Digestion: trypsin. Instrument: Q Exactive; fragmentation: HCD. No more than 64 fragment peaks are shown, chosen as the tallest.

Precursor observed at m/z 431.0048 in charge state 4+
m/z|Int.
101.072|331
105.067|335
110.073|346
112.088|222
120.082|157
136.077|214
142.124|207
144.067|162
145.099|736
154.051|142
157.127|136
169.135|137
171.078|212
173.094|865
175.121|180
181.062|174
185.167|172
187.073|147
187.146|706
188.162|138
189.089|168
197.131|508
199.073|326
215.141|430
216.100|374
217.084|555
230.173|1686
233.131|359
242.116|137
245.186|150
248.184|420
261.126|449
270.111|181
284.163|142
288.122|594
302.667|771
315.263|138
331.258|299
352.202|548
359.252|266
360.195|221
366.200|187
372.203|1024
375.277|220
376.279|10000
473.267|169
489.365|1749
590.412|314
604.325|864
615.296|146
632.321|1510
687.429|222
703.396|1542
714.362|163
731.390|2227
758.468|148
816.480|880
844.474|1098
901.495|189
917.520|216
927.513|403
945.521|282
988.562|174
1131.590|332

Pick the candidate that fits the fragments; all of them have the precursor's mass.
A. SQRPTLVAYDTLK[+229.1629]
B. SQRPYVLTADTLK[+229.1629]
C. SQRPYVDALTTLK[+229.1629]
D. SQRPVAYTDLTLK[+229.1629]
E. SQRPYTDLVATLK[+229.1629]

Candidate B.

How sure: 99%
Fragment assignments: Imm-Q (101.072); Imm-R-NH3 (112.088); Imm-Y (136.077); int TA-CO (145.099); int TA (173.094); int AD (187.073); int LT-CO (187.146); int DT-CO (189.089); int LT-H2O (197.131); b2-NH3 (199.073); int LT (215.141); b2 (216.100); int DT (217.084); tag ion (230.173); int PY-CO (233.131); y2++ (245.186); int PY (261.126); int TAD-H2O (270.111); int TAD (288.122); y1-NH3 (359.252); int PYV (360.195); b6++ (366.200); b3 (372.203); y1 (376.279); b8++ (473.267); y2 (489.365); y3 (590.412); a5 (604.325); b5-NH3 (615.296); b5 (632.321); y4-H2O (687.429); a6 (703.396); b6-NH3 (714.362); b6 (731.390); y5-H2O (758.468); a7 (816.480); b7 (844.474); b8-H2O (927.513); b8 (945.521); b10 (1131.590)